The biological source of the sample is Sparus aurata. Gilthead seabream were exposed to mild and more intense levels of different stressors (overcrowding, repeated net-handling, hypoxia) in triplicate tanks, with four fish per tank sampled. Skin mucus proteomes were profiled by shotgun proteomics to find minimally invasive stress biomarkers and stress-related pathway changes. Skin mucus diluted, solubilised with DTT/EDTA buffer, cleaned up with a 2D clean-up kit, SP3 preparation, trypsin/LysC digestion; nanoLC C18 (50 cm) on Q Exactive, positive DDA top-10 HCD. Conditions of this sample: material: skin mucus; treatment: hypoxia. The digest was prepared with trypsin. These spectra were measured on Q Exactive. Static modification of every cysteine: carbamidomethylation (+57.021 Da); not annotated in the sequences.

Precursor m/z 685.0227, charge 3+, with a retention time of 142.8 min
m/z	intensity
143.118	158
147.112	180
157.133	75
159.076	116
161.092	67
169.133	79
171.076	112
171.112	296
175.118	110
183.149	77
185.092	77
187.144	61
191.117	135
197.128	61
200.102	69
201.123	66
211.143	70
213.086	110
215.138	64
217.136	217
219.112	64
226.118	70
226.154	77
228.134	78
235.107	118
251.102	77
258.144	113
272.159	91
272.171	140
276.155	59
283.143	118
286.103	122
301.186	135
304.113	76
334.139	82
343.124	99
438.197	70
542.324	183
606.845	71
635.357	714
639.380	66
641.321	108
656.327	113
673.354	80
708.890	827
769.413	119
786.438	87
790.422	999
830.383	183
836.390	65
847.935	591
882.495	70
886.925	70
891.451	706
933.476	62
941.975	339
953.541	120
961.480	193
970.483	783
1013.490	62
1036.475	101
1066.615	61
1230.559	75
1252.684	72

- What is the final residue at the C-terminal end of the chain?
  R = arginine.

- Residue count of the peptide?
  The peptide is 18 residues long.

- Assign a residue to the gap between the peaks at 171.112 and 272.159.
  A difference of 101.047 is observed; it matches threonine (T), residue mass 101.048.

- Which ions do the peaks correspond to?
  175.12 = y1 +R; 272.17 = y2 +P; 673.35 = y5 +MNR; 786.44 = y6 +L; 606.85 = y10 2+; 635.36 = y11 2+ +G; 708.89 = y12 2+ +F; 790.42 = y13 2+ +Y; 847.94 = y14 2+ +D; 941.98 = y16 2+ +TS; 970.48 = y17 2+ +G; 171.11 = b2 +LG; 272.16 = b3 +T; 891.45 = b16 2+; 656.33 = y5-NH3; 769.41 = y6-NH3; 882.50 = y7-NH3; 953.54 = y8-NH3; 1066.62 = y9-NH3; 1252.68 = y11-NH3; 961.48 = y17-H2O 2+; 143.12 = a2; 159.08 = int. GT; 286.10 = int. TSD-H2O; 304.11 = int. TSD; 334.14 = int. FGE

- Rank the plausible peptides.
  LGTSDYFGEIALLMNRPR (confidence 99%)

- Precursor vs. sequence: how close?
  Calc. m/z 685.0227, error 0.0 ppm.

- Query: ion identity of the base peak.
  m/z 790.422 is identified as y13 2+, representing the last 13 residues (YFGEIALLMNRPR), charge 2+.

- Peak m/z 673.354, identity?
  At m/z 673.354: y5, corresponding to the last 5 residues (MNRPR), charge 1+.

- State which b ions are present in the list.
  b2, b3 and b16.